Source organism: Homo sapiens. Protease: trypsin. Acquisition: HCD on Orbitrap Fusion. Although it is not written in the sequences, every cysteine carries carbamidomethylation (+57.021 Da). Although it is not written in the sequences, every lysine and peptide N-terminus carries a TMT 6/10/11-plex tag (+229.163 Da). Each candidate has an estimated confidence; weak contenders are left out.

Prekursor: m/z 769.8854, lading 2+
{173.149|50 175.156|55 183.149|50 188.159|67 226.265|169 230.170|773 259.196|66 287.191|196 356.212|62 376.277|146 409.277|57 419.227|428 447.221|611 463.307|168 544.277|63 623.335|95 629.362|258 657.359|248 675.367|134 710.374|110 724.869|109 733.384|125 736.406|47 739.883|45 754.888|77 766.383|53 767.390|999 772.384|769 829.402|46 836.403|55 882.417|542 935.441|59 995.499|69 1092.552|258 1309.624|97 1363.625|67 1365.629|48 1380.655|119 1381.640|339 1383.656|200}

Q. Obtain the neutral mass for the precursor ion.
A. Using (m/z − 1.00728) × 2, the mass is 1537.756 Da.

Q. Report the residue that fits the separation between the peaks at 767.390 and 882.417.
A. Taking the difference yields 115.027, in agreement with asparagine (N) with deamidation, residue mass 115.027.

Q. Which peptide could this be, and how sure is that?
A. GCPLN[+0.9840]GSCSK
Assignment confidence: 0.99

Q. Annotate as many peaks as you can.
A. {"y5+": 767.390, "intact tag": 230.170, "b5+": 772.384, "b2+": 447.221, "y6+": 882.417, "a2+": 419.227, "a4+": 629.362, "y8+": 1092.552, "b4+": 657.359, "b1+": 287.191, "y2+": 463.307, "y1+": 376.277, "y4+": 710.374, "y3+": 623.335, "y7+": 995.499, "a1+": 259.196, "b3+": 544.277, "b6+": 829.402}